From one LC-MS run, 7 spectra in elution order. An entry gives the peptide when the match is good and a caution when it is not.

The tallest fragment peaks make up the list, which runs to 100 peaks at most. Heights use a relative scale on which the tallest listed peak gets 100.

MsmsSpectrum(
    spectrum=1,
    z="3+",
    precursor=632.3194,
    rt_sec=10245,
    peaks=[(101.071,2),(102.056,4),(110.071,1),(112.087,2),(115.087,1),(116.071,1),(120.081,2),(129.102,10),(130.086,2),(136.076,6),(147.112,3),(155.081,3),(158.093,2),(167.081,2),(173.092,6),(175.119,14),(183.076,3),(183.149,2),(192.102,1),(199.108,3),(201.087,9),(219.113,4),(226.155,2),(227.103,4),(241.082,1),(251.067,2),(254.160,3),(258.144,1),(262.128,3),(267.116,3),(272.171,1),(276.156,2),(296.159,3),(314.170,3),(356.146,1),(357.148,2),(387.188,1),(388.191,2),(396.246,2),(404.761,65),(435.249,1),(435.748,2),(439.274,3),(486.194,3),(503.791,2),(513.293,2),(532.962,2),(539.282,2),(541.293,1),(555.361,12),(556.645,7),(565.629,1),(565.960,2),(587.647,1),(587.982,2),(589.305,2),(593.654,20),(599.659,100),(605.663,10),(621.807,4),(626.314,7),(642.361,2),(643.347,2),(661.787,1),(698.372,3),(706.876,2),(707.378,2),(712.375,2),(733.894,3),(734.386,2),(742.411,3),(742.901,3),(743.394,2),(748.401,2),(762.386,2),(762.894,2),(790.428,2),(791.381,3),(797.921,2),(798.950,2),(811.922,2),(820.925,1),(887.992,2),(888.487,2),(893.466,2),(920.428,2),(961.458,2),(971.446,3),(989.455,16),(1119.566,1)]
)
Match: none found

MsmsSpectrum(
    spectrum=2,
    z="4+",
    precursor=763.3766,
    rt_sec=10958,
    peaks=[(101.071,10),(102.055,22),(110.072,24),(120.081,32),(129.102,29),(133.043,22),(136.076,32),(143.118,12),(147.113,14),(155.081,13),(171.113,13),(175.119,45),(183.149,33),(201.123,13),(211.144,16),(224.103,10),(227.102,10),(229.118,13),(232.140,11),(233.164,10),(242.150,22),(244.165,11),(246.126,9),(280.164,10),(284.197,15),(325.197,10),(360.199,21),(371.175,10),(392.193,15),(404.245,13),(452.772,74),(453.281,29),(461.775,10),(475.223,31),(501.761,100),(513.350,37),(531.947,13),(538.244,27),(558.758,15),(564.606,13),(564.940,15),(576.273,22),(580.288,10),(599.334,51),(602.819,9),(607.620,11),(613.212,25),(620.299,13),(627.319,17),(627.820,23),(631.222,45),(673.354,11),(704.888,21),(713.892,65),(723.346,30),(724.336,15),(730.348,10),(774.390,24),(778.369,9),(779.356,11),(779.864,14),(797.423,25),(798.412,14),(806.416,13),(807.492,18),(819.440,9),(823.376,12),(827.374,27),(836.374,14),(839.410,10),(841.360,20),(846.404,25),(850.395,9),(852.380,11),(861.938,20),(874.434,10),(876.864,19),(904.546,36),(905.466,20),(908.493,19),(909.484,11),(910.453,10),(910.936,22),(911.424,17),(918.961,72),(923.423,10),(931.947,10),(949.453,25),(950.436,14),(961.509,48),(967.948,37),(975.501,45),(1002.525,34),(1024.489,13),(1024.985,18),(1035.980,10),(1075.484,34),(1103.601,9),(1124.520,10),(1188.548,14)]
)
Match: RVS(+79.97)FGGHLRPELFDENLPPNT(+79.97)PLKR picked at isotope +1 - strong
Peak annotations: [(102.055, "immonium E"), (110.072, "immonium H"), (120.081, "immonium F"), (175.119, "y1"), (325.197, "b3-H3PO4"), (404.245, "y7-H3PO4^2"), (452.772, "y8-H3PO4^2"), (501.761, "y8^2"), (513.350, "y4"), (564.606, "b14^3"), (564.940, "b14^3 M+1"), (607.620, "b15^3"), (797.423, "b14-H3PO4^2"), (807.492, "y7-H3PO4"), (846.404, "b14^2"), (861.938, "b15-H3PO4^2"), (904.546, "y8-H3PO4"), (905.466, "y7"), (910.936, "b15^2"), (918.961, "b16-H3PO4^2"), (931.947, "y15^2"), (967.948, "b16^2"), (975.501, "b17-H3PO4^2"), (1002.525, "y8"), (1024.489, "b17^2"), (1024.985, "b17^2 M+1")]

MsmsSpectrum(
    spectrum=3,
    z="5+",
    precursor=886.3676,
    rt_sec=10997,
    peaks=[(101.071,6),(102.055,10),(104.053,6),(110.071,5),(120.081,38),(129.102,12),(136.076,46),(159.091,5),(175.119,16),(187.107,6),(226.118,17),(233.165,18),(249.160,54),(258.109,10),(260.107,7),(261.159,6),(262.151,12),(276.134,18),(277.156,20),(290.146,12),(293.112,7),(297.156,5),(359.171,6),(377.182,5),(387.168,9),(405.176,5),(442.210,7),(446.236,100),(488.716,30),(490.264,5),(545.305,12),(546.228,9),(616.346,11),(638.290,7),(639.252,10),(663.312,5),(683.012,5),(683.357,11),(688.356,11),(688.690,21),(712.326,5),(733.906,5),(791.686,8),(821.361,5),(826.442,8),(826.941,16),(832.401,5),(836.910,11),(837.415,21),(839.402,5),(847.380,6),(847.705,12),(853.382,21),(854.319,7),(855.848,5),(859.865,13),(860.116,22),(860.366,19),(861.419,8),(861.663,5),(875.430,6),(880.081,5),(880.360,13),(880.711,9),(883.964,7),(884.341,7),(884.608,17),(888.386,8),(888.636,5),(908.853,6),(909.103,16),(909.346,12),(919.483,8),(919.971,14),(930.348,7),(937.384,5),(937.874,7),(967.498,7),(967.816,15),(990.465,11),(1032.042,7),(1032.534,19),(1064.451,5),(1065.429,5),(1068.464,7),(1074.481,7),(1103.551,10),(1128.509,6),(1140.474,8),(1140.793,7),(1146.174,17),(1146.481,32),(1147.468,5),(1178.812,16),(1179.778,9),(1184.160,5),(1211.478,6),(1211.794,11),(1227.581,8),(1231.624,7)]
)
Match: LYEGAFLPS(+79.97)SQWPRPKPDGEDTS(+79.97)GEEDADDC(+57.02)PGDRESR picked at isotope +2 - very weak / LYEGAFLPSS(+79.97)QWPRPKPDGEDTS(+79.97)GEEDADDC(+57.02)PGDRESR picked at isotope +2 - very weak / LYEGAFLPS(+79.97)S(+79.97)QWPRPKPDGEDTSGEEDADDC(+57.02)PGDRESR picked at isotope +2 - very weak
Peak annotations, taking the likeliest candidate: [(101.071, "immonium Q"), (102.055, "immonium E"), (120.081, "immonium F"), (136.076, "immonium Y"), (159.091, "immonium W"), (175.119, "y1"), (249.160, "a2"), (258.109, "EGA internal"), (262.151, "y2"), (276.134, "GAF internal"), (277.156, "b2"), (405.176, "EGAF internal"), (488.716, "y8^2"), (546.228, "y9^2"), (639.252, "y11^2"), (663.312, "b6-H2O"), (854.319, "y15^2"), (1211.478, "y31^3"), (1227.581, "b22-H3PO4^2")]

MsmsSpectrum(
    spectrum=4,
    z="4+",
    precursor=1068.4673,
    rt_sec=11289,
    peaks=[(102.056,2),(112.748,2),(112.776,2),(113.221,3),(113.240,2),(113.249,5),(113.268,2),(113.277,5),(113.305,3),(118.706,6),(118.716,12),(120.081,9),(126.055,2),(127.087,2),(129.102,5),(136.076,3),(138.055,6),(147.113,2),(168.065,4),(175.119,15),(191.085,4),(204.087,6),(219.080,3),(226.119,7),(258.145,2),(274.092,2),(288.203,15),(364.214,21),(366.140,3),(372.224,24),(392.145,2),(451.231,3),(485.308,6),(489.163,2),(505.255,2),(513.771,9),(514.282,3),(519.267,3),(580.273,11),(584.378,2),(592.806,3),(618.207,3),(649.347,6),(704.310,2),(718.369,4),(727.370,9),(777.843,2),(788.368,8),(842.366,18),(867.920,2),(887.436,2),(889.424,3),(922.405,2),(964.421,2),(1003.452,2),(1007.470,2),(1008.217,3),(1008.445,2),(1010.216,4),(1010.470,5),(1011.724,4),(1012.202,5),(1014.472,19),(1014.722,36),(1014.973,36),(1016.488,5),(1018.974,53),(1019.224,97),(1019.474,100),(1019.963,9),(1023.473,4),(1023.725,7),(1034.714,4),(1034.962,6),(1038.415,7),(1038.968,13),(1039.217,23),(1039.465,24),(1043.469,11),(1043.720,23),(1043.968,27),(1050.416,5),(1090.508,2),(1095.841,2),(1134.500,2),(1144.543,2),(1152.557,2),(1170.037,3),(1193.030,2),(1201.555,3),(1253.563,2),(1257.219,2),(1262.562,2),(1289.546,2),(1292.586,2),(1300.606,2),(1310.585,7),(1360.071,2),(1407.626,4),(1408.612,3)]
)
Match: SGFARPGDVEFEDFSQPMNRAPS(+79.97)DSS(+79.97)LGTPSDGRPELR picked at isotope +2 - weak / SGFARPGDVEFEDFSQPMNRAPS(+79.97)DS(+79.97)SLGTPSDGRPELR picked at isotope +2 - very weak / SGFARPGDVEFEDFS(+79.97)QPMNRAPSDSS(+79.97)LGTPSDGRPELR picked at isotope +2 - very weak / SGFARPGDVEFEDFS(+79.97)QPMNRAPSDS(+79.97)SLGTPSDGRPELR picked at isotope +2 - very weak
Peak annotations, taking the likeliest candidate: [(102.056, "immonium E"), (120.081, "immonium F"), (175.119, "y1"), (288.203, "y2"), (364.214, "y6^2"), (505.255, "y9-NH3^2"), (513.771, "y9^2"), (519.267, "b5"), (592.806, "y11^2"), (649.347, "y12^2"), (704.310, "b13^2"), (727.370, "y14-H3PO4^2"), (777.843, "b14^2"), (788.368, "b8"), (887.436, "b9"), (1016.488, "b10"), (1043.469, "parent-H3PO4^4"), (1043.720, "parent-H3PO4^4 M+1"), (1043.968, "parent-H3PO4^4 M+2"), (1134.500, "b20^2"), (1170.037, "b21^2"), (1201.555, "y22-H3PO4^2"), (1292.586, "b12"), (1310.585, "b24-H3PO4^2"), (1407.626, "b13")]

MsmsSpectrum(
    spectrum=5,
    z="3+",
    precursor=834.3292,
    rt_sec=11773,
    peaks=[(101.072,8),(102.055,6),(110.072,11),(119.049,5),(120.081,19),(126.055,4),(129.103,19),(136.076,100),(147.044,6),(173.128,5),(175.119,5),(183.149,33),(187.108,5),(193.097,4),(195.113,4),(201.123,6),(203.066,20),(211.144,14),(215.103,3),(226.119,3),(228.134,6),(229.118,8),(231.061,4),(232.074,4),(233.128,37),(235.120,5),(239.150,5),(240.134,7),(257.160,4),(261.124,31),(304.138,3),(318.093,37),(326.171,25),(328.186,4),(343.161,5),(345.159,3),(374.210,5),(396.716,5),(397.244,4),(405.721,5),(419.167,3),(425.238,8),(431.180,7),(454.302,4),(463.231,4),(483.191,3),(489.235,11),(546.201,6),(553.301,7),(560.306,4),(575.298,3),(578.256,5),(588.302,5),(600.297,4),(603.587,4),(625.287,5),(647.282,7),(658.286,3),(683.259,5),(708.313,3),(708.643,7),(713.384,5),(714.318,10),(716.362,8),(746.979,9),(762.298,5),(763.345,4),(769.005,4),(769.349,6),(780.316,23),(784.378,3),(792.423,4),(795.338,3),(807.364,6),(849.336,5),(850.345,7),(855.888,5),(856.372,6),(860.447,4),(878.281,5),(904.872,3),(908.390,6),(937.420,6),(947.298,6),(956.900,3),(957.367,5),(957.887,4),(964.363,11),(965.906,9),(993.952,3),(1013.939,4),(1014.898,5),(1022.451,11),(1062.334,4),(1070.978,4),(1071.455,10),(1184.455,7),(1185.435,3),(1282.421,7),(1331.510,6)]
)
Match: YPLDVQKEFGYDS(+79.97)PHDLDS(+79.97)D picked at isotope +1 - very strong
Peak annotations: [(101.072, "immonium Q"), (102.055, "immonium E"), (110.072, "immonium H"), (120.081, "immonium F"), (136.076, "immonium Y"), (183.149, "PL-CO internal"), (187.108, "DV-CO internal"), (201.123, "LD-CO internal"), (203.066, "y2-H3PO4"), (211.144, "PL internal"), (215.103, "DV internal"), (228.134, "VQ internal"), (229.118, "LD internal"), (233.128, "a2"), (235.120, "PH internal"), (257.160, "QK internal"), (261.124, "b2"), (318.093, "y3-H3PO4"), (326.171, "PLD internal"), (328.186, "LDV internal"), (343.161, "DVQ internal"), (374.210, "b3"), (425.238, "PLDV internal"), (431.180, "y4-H3PO4"), (463.231, "PHDL internal"), (483.191, "FGYD internal"), (489.235, "b4"), (546.201, "y5-H3PO4"), (553.301, "PLDVQ internal"), (560.306, "a5"), (578.256, "PHDLD internal"), (588.302, "b5"), (683.259, "y6-H3PO4"), (716.362, "b6"), (780.316, "y7-H3PO4"), (937.420, "b16-H3PO4^2"), (1014.898, "y17-H3PO4^2"), (1062.334, "y9-H3PO4"), (1282.421, "y11-H3PO4")]

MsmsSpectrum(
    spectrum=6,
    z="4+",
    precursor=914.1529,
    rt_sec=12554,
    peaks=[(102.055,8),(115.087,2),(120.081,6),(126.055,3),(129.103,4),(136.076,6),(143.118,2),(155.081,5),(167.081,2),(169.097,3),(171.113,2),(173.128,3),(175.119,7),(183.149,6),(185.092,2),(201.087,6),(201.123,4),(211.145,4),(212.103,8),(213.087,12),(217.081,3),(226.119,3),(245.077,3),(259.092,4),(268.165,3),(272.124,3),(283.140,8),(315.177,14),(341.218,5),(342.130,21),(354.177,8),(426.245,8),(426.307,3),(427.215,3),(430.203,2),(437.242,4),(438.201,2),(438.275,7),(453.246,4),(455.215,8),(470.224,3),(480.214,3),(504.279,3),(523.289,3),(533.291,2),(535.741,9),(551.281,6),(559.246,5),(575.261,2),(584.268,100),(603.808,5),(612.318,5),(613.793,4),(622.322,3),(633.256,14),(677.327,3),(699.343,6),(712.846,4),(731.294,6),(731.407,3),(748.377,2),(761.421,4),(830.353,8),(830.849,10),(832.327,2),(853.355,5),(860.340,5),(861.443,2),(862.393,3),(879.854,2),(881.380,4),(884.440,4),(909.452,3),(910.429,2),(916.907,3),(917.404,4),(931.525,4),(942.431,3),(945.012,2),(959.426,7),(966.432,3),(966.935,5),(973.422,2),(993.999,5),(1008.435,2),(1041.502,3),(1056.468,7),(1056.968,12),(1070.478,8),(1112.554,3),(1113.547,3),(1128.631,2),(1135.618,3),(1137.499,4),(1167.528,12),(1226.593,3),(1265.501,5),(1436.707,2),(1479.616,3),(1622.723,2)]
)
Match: unassigned

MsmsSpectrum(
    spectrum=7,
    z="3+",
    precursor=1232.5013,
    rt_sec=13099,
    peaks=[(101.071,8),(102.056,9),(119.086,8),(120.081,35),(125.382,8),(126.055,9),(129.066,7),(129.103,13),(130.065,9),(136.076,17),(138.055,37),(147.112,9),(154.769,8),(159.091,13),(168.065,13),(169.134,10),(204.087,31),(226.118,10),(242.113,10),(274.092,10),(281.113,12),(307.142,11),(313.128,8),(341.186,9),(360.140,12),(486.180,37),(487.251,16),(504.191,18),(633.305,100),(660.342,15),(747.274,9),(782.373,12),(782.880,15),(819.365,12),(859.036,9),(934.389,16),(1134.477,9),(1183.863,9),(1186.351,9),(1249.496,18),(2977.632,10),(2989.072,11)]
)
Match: GLLGTS(+79.97)LLLDTVES(+79.97)ESDDEYFDAEDGEPQTC(+57.02)K picked at isotope +2 - very weak / GLLGTS(+79.97)LLLDTVESES(+79.97)DDEYFDAEDGEPQTC(+57.02)K picked at isotope +2 - very weak / GLLGT(+79.97)S(+79.97)LLLDTVESESDDEYFDAEDGEPQTC(+57.02)K picked at isotope +2 - very weak / GLLGTS(+79.97)LLLDT(+79.97)VESESDDEYFDAEDGEPQTC(+57.02)K picked at isotope +2 - very weak
Peak annotations, taking the likeliest candidate: [(101.071, "immonium Q"), (102.056, "immonium E"), (120.081, "immonium F"), (129.103, "y1-H2O"), (136.076, "immonium Y"), (147.112, "y1"), (307.142, "y2"), (633.305, "y5"), (819.365, "y7"), (934.389, "y8"), (1134.477, "y10"), (1249.496, "y11")]

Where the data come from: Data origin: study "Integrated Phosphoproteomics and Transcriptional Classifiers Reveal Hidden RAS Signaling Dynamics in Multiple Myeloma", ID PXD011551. Organism(s): Homo sapiens. Sample details: health: multiple myeloma; strain: MM.1S; extract: phosphopeptide enrichment (Fe3+-IMAC). Proteolysis: trypsin. Peptides were fragmented with HCD and the spectra were recorded on Q Exactive Plus.